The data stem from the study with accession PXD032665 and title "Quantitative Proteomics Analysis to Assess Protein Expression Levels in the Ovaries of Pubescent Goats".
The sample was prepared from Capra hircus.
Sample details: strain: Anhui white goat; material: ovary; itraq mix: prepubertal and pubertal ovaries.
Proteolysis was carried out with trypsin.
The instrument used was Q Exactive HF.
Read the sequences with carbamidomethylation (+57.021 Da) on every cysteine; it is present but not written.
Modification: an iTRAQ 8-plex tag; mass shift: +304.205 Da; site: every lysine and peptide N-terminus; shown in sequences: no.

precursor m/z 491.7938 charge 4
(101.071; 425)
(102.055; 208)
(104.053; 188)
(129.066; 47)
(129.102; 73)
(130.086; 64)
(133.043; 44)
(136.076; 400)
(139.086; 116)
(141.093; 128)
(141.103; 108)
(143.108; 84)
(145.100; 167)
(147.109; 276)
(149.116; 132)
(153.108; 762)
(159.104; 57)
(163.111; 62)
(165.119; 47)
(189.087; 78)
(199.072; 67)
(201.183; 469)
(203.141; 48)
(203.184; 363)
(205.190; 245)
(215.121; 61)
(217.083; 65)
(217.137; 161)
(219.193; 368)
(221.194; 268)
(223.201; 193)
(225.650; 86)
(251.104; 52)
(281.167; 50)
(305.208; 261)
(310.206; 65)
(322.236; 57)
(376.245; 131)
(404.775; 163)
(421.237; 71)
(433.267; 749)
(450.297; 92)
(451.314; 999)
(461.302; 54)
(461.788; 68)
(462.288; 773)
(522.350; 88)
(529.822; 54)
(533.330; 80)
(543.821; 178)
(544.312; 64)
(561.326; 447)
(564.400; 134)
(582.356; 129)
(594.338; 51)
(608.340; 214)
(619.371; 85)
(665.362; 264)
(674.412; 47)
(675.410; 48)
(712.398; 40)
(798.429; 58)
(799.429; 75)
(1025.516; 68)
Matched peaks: {"y1 +K": 451.314, "y2 +I": 564.400, "b1 +A": 376.245, "b2++ +K": 404.775, "b3++ +D": 462.288, "b4++ +Y": 543.821, "b5++ +E": 608.340, "b6++ +N": 665.362, "imm. E": 102.055, "imm. Y": 136.076, "cleaved tag": 305.208}
Likeliest peptide: AKDYENAIK
Confidence in the match: secure, 99%
PTMs: only the fixed ones; Molecular formula: C67[13C]21H146N21[15N]3O25; Theoretical neutral mass: 1963.1507 Da; Mass error: -2.3 ppm; Explained intensity: 32%; Bond coverage: 8 of 8; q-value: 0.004; Measured neutral mass: 1963.146 Da